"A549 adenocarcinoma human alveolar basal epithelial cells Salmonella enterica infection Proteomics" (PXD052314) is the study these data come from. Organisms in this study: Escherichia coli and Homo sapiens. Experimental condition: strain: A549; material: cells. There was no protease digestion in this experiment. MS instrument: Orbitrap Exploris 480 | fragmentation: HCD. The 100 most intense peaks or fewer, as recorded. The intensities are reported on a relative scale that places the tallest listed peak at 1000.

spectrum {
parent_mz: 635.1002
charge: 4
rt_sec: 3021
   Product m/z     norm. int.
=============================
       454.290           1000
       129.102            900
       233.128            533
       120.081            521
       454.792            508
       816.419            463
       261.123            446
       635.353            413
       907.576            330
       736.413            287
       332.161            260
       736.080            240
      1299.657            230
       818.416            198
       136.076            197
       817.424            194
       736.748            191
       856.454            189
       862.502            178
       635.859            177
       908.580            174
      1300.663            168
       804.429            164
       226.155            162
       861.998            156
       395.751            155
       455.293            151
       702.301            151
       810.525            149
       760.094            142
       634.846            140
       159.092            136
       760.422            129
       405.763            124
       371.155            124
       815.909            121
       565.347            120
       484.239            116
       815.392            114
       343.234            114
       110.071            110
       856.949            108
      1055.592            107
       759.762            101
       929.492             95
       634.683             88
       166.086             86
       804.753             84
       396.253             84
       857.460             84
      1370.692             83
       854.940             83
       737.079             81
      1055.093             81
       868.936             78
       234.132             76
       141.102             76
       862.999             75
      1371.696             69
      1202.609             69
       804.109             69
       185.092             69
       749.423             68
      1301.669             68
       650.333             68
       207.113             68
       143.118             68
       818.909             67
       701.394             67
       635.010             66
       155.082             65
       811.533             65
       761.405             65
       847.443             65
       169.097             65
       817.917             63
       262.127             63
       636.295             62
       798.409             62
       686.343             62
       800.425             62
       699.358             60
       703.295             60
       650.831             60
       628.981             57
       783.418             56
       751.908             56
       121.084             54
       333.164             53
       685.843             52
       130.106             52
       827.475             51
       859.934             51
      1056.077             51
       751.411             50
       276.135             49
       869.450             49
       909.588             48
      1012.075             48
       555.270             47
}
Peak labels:
y8++: 454.290
a2: 233.128
F immonium: 120.081
y8++ iso1: 454.792
b2: 261.123
y8: 907.576
y20+++ iso1: 736.413
b3: 332.161
y20+++: 736.080
Y immonium: 136.076
y20+++ iso2: 736.748
y15++ iso1: 862.502
y8 iso1: 908.580
int(PK): 226.155
y15++: 861.998
y8++ iso2: 455.293
b7: 702.301
y7: 810.525
y21+++ iso1: 760.094
y21+++ iso2: 760.422
y7++: 405.763
int(PSGE): 371.155
b15++: 815.909
int(PPNKK): 565.347
int(PSGEI): 484.239
b8: 815.392
y3: 343.234
y19++ iso1: 1055.592
y21+++: 759.762
b13-NH3: 1370.692
y20+++ iso3: 737.079
y19++: 1055.093
a2 iso1: 234.132
int(AP-CO): 141.102
y15++ iso2: 862.999
b13-NH3 iso1: 1371.696
int(PS): 185.092
y13++: 749.423
int(PKFSLQ): 701.394
y7 iso1: 811.533
int(AP): 169.097
b2 iso1: 262.127
F immonium iso1: 121.084
b3 iso1: 333.164
y8 iso2: 909.588
Proposed peptide: PYAPSGEIPKFSLQDPPNKKPKV
Certainty: almost certain
Molecular formula: C118H185N29O33 | Mass error: +1.1 ppm | Intensity explained: 56% | Bond coverage: 9 of 22 | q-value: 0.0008 | Species: Homo sapiens | Residues whose order the peaks leave open: P1-Y2, S5-E7, P9-K10, F11-D15, P17-K20, P21-V23